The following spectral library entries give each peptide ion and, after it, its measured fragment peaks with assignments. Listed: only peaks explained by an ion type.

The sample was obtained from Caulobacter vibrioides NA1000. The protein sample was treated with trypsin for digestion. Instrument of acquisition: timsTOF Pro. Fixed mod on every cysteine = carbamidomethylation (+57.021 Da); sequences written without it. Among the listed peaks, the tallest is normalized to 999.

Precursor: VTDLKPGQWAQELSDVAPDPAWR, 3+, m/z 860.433
316.152/90 "b3"; 429.230/85 "b4"; 529.285/519 "y4"; 557.329/186 "b5"; 741.366/999 "y6"; 812.409/556 "y7"; 854.432/74 "precursor-H2O(3+)"; 911.447/101 "b17-NH3(2+)"
911.484/114 "y8"; 1026.495/121 "y9"; 1113.517/95 "y10"; 1224.625/123 "b11"; 1353.684/173 "b12"; 1668.828/458 "b15"; 1739.883/159 "a16"; 1767.885/261 "b16"
Confidence: 99%

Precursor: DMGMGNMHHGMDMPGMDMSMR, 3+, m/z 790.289
304.094/35 "b3"; 393.190/12 "y3"; 524.232/45 "y4"; 639.255/16 "y5"; 649.219/12 "b12-NH3(2+)"; 816.808/11 "y14(2+)"; 827.316/26 "y7"; 924.373/243 "y8"
1011.353/13 "b9"; 1055.412/46 "y9"; 1068.383/38 "b10"; 1199.419/38 "b11"; 1314.451/112 "b12"; 1445.486/95 "b13"; 1495.557/23 "y13"; 1599.555/13 "b15"
1763.652/13 "y15"; 1934.724/131 "y17"; 2122.782/309 "y19"; 2253.818/19 "y20"; 2368.849/999 "precursor"
Confidence: 99%